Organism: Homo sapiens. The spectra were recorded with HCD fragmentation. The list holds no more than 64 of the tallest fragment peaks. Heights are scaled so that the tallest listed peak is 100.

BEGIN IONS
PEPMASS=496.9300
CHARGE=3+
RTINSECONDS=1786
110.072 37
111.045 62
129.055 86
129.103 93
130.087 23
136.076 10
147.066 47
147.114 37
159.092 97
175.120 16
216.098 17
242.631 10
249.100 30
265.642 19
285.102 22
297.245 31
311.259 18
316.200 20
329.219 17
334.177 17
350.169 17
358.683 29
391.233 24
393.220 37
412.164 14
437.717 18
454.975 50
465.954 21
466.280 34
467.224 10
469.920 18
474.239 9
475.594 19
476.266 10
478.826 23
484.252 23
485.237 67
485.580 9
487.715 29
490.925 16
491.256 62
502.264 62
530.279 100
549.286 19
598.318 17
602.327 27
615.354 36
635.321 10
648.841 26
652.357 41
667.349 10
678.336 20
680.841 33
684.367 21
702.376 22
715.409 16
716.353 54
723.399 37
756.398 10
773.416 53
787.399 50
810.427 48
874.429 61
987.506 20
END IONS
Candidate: KGTSQLSAWHM[+15.9949]VK, probability 99%
Modifications: oxidation on M11
Formula: C65H105N19O19S
Theoretical neutral mass: 1487.7555 Da
Precursor mass error: +8.5 ppm
Matched intensity: 69%
Bonds covered: 8 of 12
From protein: E3 ubiquitin-protein ligase RNF135 (RNF135, Q8IUD6)
Precursor neutral mass: 1487.768 Da
Order not fixed by the main ion series: G2-Q5, M11-V12
What each peak is:
| m/z | ion |
|---|---|
| 110.072 | immonium H |
| 129.103 | y1-H2O |
| 130.087 | y1-NH3 |
| 147.114 | y1 |
| 159.092 | immonium W |
| 216.098 | int SQ |
| 242.631 | b5-H2O 2+ |
| 265.642 | y4 2+ |
| 285.102 | int HM[+15.9949] |
| 329.219 | y3-CH4SO |
| 350.169 | y5-NH3 2+ |
| 358.683 | y5 2+ |
| 393.220 | y3 |
| 437.717 | y7 2+ |
| 466.280 | y4-CH4SO |
| 475.594 | precursor-CH4SO 3+ |
| 484.252 | b5-H2O |
| 485.237 | b5-NH3 |
| 490.925 | precursor-H2O 3+ |
| 491.256 | precursor-NH3 3+ |
| 502.264 | b5 |
| 530.279 | y4 |
| 549.286 | y9-H2O 2+ |
| 598.318 | b6-NH3 |
| 615.354 | b6 |
| 648.841 | y12-CH4SO 2+ |
| 652.357 | y5-CH4SO |
| 680.841 | y12 2+ |
| 684.367 | b7-H2O |
| 702.376 | b7 |
| 716.353 | y5 |
| 723.399 | y6-CH4SO |
| 756.398 | b8-NH3 |
| 773.416 | b8 |
| 787.399 | y6 |
| 810.427 | y7-CH4SO |
| 874.429 | y7 |
| 987.506 | y8 |